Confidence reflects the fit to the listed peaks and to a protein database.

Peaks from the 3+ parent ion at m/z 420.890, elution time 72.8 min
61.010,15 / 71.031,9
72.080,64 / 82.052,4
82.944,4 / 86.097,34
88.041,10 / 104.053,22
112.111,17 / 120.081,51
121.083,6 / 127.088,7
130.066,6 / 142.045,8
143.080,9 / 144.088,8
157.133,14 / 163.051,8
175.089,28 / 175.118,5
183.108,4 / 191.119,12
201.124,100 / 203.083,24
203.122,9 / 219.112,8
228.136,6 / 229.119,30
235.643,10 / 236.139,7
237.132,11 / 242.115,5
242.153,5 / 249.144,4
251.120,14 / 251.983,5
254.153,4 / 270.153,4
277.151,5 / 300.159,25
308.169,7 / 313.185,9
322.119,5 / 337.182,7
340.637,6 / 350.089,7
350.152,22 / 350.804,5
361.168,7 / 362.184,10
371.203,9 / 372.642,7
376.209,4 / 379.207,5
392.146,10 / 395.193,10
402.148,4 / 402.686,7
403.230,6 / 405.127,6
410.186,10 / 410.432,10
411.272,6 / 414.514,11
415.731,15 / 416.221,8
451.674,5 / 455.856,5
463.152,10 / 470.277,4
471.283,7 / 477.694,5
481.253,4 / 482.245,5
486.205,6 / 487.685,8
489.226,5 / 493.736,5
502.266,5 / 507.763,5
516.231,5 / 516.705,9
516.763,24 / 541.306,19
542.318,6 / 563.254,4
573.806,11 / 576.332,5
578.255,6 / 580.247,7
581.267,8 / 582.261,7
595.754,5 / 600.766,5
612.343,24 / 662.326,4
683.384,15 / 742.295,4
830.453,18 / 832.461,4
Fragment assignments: 201.124 -> a2; 72.080 -> immonium V; 120.081 -> immonium F; 86.097 -> immonium L/I; 229.119 -> b2; 175.089 -> int(AM-CO); 300.159 -> b3; 612.343 -> y6; 203.083 -> int(AM); 516.763 -> y10++; 350.152 -> int(AMF); 104.053 -> immonium M; 541.306 -> y5; 830.453 -> y8; 415.731 -> y8++; 683.384 -> y7; 191.119 -> int(FA-CO); 235.643 -> y4++; 313.185 -> int(AAAV); 143.080 -> int(AA); 371.203 -> y3; 219.112 -> int(FA); 308.169 -> int(AVH); 578.255 -> b5; 121.083 -> immonium F 13C; 379.207 -> int(AAVH); 507.763 -> y10-H2O++; 470.277 -> y4; 481.253 -> y9++
ID: N[+0.9840]LAMFAAAVHSK
Posterior probability: 80%
Runners-up: NLAMFAAAVHSK picked at isotope +1 (5%)
Protein: ABC transporter substrate-binding protein (oppA, I3R270); Precursor neutral mass: 1259.648 Da

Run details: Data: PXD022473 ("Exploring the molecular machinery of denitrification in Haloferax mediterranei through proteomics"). Species sampled: Haloferax mediterranei ATCC 33500. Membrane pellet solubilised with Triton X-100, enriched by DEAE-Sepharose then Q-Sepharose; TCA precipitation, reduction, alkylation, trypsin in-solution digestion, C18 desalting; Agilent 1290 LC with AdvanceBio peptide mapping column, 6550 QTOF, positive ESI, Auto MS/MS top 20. Experimental condition: strain: R-4 (ATCC 33500); material: membrane fraction (detergent micelles); genotype: wild type; treatment: anaerobic with 50 mM nitrate (denitrifying); time: 6 days anaerobic incubation; medium: 20% salt water with 0.5% yeast extract; extract: Triton X-100 solubilised membrane proteins; method: reversed-phase peptide LC, positive ESI QTOF, Auto MS/MS. Digestion protease: trypsin. Spectra were acquired by CID fragmentation.